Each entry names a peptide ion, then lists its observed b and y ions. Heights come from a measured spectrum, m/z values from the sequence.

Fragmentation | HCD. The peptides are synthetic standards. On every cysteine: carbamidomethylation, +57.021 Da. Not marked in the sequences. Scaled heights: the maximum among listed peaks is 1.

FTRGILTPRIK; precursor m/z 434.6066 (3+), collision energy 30
513.351[1.00] y4
575.330[0.39] b5
614.398[0.27] y5
688.414[0.27] b6
257.179[0.16] y4^2
577.872[0.16] y10^2
521.811[0.07] b9^2
307.703[0.06] y5^2
395.235[0.06] b7^2
727.482[0.06] y6
462.246[0.04] b4
147.113[0.03] y1
288.169[0.03] b5^2
416.298[0.03] y3
405.224[0.02] b3
527.348[0.02] y9^2
789.462[0.02] b7
344.711[0.01] b6^2
364.245[0.01] y6^2

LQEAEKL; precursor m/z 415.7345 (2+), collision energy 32
260.197[1.00] y2
589.319[0.76] y5
242.150[0.57] b2
460.277[0.40] y4
350.187[0.34] b6^2
717.378[0.31] y6
699.367[0.23] b6
389.239[0.22] y3
132.102[0.14] y1
371.193[0.07] b3
359.193[0.04] y6^2

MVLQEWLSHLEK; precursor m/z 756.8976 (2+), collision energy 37
231.116[1.00] b2
613.330[0.52] y5
1041.536[0.35] y8
912.494[0.32] y7
526.298[0.29] y4
726.414[0.28] y6
389.239[0.24] y3
147.113[0.21] y1
1282.679[0.17] y10
344.200[0.12] b3
276.155[0.11] y2
1169.595[0.11] y9
601.301[0.04] b5

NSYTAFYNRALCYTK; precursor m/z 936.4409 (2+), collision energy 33
202.082[1.00] b2
1188.583[0.98] y9
248.160[0.86] y2
1335.651[0.86] y10
1406.688[0.79] y11
365.146[0.77] b3
1507.736[0.74] y12
571.254[0.70] y4
147.113[0.53] y1
411.224[0.49] y3
1025.520[0.40] y8
1301.627[0.40] b11
466.193[0.33] b4
835.903[0.33] y13^2
1461.658[0.28] b12
754.372[0.23] y12^2
755.376[0.21] y6
879.419[0.21] y14^2
684.339[0.19] y5
1117.506[0.19] b9
703.848[0.16] y11^2
537.230[0.14] b5
911.477[0.14] y7
1670.800[0.14] y13
668.329[0.12] y10^2
1624.721[0.12] b13
731.333[0.07] b12^2
1725.769[0.07] b14
594.795[0.05] y9^2

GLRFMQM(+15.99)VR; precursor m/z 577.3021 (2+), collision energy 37
175.119[1.00] y1
733.381[0.34] b6
171.113[0.24] b2
274.187[0.16] y2
327.214[0.16] b3
605.323[0.13] b5
680.322[0.12] y5
880.417[0.12] b7
827.390[0.11] y6
549.281[0.10] y4
367.194[0.08] b6^2
440.712[0.06] b7^2